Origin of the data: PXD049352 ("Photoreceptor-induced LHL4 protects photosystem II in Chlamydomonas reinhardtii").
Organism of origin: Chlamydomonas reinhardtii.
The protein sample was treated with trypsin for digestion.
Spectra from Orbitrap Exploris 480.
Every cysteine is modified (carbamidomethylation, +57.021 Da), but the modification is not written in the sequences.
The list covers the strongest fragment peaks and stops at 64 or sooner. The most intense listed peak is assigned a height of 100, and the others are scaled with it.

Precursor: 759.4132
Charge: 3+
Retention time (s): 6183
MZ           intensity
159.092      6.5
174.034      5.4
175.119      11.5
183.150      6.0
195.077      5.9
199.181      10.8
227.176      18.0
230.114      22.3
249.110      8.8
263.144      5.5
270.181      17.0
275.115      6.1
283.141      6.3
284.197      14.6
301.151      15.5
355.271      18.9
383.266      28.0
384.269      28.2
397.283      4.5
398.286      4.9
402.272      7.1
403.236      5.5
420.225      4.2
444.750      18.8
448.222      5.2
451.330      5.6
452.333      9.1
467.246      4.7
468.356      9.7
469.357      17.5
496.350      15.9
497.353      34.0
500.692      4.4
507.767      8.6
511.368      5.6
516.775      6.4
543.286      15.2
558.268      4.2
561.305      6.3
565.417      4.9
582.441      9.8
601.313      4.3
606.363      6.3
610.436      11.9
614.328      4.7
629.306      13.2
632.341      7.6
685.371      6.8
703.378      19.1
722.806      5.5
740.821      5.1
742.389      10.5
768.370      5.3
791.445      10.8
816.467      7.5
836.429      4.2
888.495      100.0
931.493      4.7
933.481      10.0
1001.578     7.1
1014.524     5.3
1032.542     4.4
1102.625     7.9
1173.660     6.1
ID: TQAFLAAIDTAATLPGQGFAAIK [99%]
Theoretical neutral mass: 2275.2212 Da
Share of listed intensity explained: 43%
Bonds covered: 16 of 22
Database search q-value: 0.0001
Explained peaks: b2 230.114, b3-H2O 283.141, b3 301.151, y4 402.272, internal-AFLA 403.236, a4 420.225, y9++ 444.750, b4 448.222, b5-H2O 543.286, internal-PGQGFA 558.268, b5 561.305, y6 606.363, b6-H2O 614.328, b6 632.341, b7-H2O 685.371, b7 703.378, y8 791.445, b8 816.467, y9 888.495, b9 931.493, y10 1001.578, b10-H2O 1014.524, b10 1032.542, y11 1102.625, y12 1173.660